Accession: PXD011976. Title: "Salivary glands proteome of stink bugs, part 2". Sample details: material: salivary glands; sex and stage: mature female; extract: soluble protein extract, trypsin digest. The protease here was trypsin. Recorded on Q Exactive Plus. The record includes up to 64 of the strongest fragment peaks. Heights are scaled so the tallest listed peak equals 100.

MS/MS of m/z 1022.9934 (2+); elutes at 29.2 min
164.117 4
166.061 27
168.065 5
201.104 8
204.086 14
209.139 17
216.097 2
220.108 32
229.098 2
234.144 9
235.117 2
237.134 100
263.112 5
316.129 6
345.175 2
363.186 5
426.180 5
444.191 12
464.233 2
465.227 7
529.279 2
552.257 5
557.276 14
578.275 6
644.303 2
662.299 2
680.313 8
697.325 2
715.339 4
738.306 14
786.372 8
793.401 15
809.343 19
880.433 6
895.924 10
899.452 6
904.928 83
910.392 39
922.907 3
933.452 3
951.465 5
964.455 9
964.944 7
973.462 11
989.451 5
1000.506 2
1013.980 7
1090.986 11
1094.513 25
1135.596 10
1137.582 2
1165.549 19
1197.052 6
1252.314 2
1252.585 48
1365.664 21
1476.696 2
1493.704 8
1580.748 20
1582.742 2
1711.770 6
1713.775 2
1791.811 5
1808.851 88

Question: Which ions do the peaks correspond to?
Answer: 201.104 int(PM-CO) | 209.139 a2 | 216.097 int(SQ) | 229.098 int(PM) | 234.144 y2 | 235.117 int(HP) | 237.134 b2 | 316.129 int(PMS) | 345.175 y3-H2O | 363.186 y3 | 444.191 int(PMSQ) | 464.233 y4 | 465.227 b4 | 552.257 b5 | 557.276 int(PMSQL) | 578.275 y5 | 644.303 int(PMSQLS) | 662.299 b6-H2O | 680.313 b6 | 738.306 y6 | 793.401 b7 | 809.343 y7 | 880.433 b8 | 895.924 y17-H2O 2+ | 904.928 y17 2+ | 910.392 y8 | 933.452 b9-H2O | 951.465 b9 | 964.455 y18-H2O 2+ | 964.944 y18-NH3 2+ | 973.462 y18 2+ | 1013.980 precursor-H2O 2+ | 1094.513 y10 | 1135.596 b11 | 1165.549 y11 | 1252.585 y12 | 1365.664 y13 | 1476.696 y14-NH3 | 1580.748 y15 | 1791.811 y17-NH3 | 1808.851 y17

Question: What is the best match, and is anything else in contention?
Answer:
1. VHPMSQLSAAITAC[Carbamidomethyl]NTESK	very strong

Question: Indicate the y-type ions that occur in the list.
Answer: y2, y3, y4, y5, y6, y7, y8, y10, y11, y12, y13, y15, y17 and y18.